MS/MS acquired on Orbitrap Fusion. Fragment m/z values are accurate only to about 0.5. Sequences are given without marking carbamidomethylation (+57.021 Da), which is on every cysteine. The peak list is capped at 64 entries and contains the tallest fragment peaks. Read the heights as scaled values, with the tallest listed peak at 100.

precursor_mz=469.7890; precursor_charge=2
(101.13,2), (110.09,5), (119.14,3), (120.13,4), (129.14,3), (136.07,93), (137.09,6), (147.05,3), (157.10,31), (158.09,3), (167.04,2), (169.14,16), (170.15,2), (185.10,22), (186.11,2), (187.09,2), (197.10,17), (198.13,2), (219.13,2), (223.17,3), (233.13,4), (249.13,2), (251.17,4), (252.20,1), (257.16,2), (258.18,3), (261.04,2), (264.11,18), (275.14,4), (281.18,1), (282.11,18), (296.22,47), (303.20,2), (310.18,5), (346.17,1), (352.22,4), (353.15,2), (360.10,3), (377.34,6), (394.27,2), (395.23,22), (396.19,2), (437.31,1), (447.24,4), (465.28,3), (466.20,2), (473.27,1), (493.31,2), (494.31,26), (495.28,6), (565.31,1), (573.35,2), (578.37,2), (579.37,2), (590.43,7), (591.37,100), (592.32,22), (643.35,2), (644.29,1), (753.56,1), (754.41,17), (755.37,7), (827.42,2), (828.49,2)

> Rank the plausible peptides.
{"ALYPVIPR(+10.01)": 0.99}

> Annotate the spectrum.
136.07 = imm Y; 157.10 = a2; 185.10 = y1 or b2; 264.11 = y2-H2O; 282.11 = y2; 296.22 = y5++; 395.23 = y3; 396.19 = y3 M+1; 494.31 = y4; 495.28 = y4 M+1; 573.35 = y5-H2O; 591.37 = y5; 592.32 = y5 M+1; 754.41 = y6 or b7

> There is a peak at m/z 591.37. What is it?
m/z 591.37 represents y5, namely the last 5 residues (PVIPR), charge 1+.

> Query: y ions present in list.
y2, y3, y4 and y5.

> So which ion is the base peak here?
The ion y5 gives the peak at m/z 591.37; it corresponds to the last 5 residues (PVIPR), charge 1+.